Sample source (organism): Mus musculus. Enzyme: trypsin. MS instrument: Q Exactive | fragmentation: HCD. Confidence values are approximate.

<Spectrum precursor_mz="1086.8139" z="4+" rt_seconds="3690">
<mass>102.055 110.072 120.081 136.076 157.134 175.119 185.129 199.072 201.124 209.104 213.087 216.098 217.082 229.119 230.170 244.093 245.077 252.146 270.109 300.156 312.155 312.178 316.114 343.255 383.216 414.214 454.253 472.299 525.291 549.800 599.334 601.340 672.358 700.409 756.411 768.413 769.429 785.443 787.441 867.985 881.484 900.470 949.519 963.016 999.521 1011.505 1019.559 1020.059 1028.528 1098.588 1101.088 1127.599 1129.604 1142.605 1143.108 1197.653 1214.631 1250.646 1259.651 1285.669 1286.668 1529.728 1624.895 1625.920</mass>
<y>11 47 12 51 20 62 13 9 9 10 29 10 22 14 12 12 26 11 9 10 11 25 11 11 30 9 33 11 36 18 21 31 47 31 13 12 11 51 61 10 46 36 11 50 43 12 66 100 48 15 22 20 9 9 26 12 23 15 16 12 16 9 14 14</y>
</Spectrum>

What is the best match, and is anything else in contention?
[+229.1629]-LEEVSPDVVSQVLHYLYTSEIALDEASVQDLFAAAHR
Probability correct: 99%

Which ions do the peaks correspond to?
* 175.119 = y1
* 312.178 = y2
* 383.216 = y3
* 454.253 = y4
* 525.291 = y5
* 672.358 = y6
* 785.443 = y7
* 900.470 = y8
* 1028.528 = y9
* 1127.599 = y10
* 1214.631 = y11
* 1285.669 = y12
* 1529.728 = y14
* 343.255 = b1
* 472.299 = b2
* 601.340 = b3
* 700.409 = b4
* 787.441 = b5
* 999.521 = b7
* 1098.588 = b8
* 1197.653 = b9
* 1624.895 = b13
* 881.484 = b14^2
* 963.016 = b15^2
* 1019.559 = b16^2
* 1101.088 = b17^2
* 1259.651 = b20^2
* 768.413 = y7-NH3
* 1011.505 = y9-NH3
* 769.429 = b5-H2O
* 1142.605 = b18-H2O^2
* 1143.108 = b18-NH3^2
* 1250.646 = b20-H2O^2
* 157.134 = internal IA-CO
* 185.129 = internal IA
* 199.072 = internal SE-H2O
* 201.124 = internal EV-CO
* 209.104 = internal AH
* 213.087 = internal PD
* 216.098 = internal SQ
* 217.082 = internal SE
* 229.119 = internal EV
* 244.093 = internal QD
* 245.077 = internal DE
* 300.156 = internal ALD
* 312.155 = internal PDV
* 316.114 = internal DEA
* 414.214 = internal LHY
* 102.055 = immonium E
* 110.072 = immonium H
* 120.081 = immonium F
* 136.076 = immonium Y
* 230.170 = whole tag
* 1020.059 = b16^2 isotope
* 1286.668 = y12 isotope

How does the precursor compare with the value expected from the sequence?
The calculated m/z equals 1086.8114; accordingly, the error equals +2.3 ppm.